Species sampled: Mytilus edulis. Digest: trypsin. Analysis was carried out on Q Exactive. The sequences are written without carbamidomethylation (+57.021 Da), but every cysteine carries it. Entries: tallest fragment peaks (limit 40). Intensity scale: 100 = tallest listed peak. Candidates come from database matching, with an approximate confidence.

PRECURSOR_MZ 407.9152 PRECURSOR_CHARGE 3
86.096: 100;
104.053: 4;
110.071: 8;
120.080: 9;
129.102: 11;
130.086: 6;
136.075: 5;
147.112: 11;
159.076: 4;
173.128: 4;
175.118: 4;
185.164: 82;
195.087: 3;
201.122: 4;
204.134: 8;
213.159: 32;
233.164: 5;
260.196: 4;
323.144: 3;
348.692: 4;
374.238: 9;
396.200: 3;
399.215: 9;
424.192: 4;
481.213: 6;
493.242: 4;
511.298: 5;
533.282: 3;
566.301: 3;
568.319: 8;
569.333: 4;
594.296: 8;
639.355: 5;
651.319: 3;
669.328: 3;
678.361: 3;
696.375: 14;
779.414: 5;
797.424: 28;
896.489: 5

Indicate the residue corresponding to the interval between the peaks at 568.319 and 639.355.
Delta = 71.036; match: alanine (A) (residue mass 71.037).

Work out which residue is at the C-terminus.
It is lysine (K).

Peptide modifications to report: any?
No, there is none to report.

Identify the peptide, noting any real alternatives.
IVLVTGAGHGIGK - secure, 99%

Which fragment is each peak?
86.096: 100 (immonium L/I);
104.053: 4 (none);
110.071: 8 (immonium H);
120.080: 9 (none);
129.102: 11 (y_1-18);
130.086: 6 (y_1-17);
136.075: 5 (none);
147.112: 11 (y_1);
159.076: 4 (int TG);
173.128: 4 (int VT-28);
175.118: 4 (none);
185.164: 82 (a_2);
195.087: 3 (int GH);
201.122: 4 (int VT);
204.134: 8 (y_2);
213.159: 32 (b_2);
233.164: 5 (none);
260.196: 4 (none);
323.144: 3 (int GAGH);
348.692: 4 (y_8^2);
374.238: 9 (y_4);
396.200: 3 (none);
399.215: 9 (y_9^2);
424.192: 4 (none);
481.213: 6 (none);
493.242: 4 (none);
511.298: 5 (y_5);
533.282: 3 (none);
566.301: 3 (none);
568.319: 8 (y_6);
569.333: 4 (none);
594.296: 8 (none);
639.355: 5 (y_7);
651.319: 3 (none);
669.328: 3 (none);
678.361: 3 (none);
696.375: 14 (y_8);
779.414: 5 (y_9-18);
797.424: 28 (y_9);
896.489: 5 (y_10)

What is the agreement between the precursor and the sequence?
Calculated m/z: 407.9153; error: -0.3 ppm.

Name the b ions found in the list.
b2.

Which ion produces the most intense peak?
m/z 86.096 represents immonium L/I, namely the immonium ion of leucine or isoleucine.

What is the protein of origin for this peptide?
Short-chain dehydrogenase/reductase 3 (MEDL_64787, A0A8S3V6M2), residues 43 to 55 (other genes whose proteins hold it: 1).